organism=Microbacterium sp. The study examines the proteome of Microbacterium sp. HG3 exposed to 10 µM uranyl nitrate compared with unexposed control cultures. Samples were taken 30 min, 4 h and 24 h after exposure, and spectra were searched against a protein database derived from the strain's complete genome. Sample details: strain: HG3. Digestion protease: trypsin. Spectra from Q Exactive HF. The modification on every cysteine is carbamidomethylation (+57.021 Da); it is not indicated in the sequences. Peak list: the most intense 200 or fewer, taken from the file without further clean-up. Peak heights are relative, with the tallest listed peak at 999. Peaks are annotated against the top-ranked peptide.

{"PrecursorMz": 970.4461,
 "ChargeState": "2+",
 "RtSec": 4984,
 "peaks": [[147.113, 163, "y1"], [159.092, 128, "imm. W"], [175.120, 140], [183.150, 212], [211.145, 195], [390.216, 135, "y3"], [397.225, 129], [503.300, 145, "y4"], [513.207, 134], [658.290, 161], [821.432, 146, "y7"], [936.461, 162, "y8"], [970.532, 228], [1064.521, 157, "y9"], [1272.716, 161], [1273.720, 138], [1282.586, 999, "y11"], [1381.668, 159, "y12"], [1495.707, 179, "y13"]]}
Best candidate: AGQGMNVSMQDGFNLGWK (confident)
Modifications: none; Chemical formula: C83H126N24O26S2; Calculated mass: 1938.8717 Da; Error: +3.1 ppm